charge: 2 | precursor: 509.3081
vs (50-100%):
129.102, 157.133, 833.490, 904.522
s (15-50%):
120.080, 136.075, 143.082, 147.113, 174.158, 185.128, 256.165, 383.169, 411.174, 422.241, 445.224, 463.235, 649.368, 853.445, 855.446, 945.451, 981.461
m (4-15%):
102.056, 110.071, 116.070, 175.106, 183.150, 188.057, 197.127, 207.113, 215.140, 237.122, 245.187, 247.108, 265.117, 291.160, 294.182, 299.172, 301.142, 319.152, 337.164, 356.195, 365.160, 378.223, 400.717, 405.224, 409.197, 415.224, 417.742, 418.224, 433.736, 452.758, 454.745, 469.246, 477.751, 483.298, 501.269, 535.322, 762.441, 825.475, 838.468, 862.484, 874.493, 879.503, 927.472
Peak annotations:
- 147.113: y1
- 294.182: y2
- 422.241: y3
- 535.322: y4
- 649.368: y5
- 762.441: y6
- 833.490: y7
- 904.522: y8
- 452.758: y8^2
- 185.128: b2
- 256.165: b3
- 483.298: b5
- 129.102: y1-H2O
- 157.133: a2
- 299.172: internal ALN
- 356.195: internal NLQ
- 120.080: immonium F
Proposed peptide: IAALNLQFK
Chance of being right: 0.99
Modified residues: none; Molecular formula: C48H80N12O12; Share of listed intensity explained: 45%; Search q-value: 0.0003; Measured neutral mass: 1016.602 Da; Residues whose order the peaks leave open: none

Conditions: The digestion used trypsin.